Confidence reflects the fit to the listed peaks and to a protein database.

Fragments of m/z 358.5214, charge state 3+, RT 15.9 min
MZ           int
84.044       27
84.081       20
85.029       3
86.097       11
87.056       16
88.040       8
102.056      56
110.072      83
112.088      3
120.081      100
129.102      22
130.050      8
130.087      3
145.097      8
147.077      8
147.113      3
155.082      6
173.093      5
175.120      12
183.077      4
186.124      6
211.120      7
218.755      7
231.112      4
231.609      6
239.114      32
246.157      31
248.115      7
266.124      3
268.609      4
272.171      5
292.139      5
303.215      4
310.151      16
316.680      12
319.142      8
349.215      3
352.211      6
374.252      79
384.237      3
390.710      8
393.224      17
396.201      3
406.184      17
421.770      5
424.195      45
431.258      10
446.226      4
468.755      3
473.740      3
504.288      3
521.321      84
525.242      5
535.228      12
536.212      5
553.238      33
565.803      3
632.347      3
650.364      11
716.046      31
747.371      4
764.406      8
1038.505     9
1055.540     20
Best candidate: HTANEFARK, 99%
Modified residues: none
Chemical formula: C46H72N16O14
Share of listed intensity explained: 74%
Cleavages seen: 8 of 8
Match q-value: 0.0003
Source protein: Sorting nexin-18 (SNX18, Q96RF0)
Measured neutral mass: 1072.542 Da
Order taken from the database: none
Peak identities:
imm. F: 120.08
y4: 521.32
imm. H: 110.07
y3: 374.25
imm. E: 102.06
b4: 424.20
b5: 553.24
b2: 239.11
imm. E-H2O: 84.04
y1-H2O: 129.10
imm. K-NH3: 84.08
b4-H2O: 406.18
imm. N: 87.06
b3: 310.15
y5-H2O++: 316.68
b5-H2O: 535.23
y5: 650.36
int. TA-CO: 145.10
y6: 764.41
a2: 211.12
int. TA-H2O: 155.08
a5: 525.24
int. TA: 173.09
b3-H2O: 292.14
b5-NH3: 536.21
y2: 303.22
b5-NH3++: 268.61
y8++: 468.76
y5-H2O: 632.35
imm. R-NH3: 112.09
y1: 147.11
a4: 396.20
y1-NH3: 130.09

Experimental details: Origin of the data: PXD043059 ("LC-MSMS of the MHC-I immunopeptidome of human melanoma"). The biological material was derived from Homo sapiens. Sample conditions: extract: MHC class I immunoprecipitated peptides. These peptides were analyzed without prior protease digestion. MS/MS acquired on orbitrap.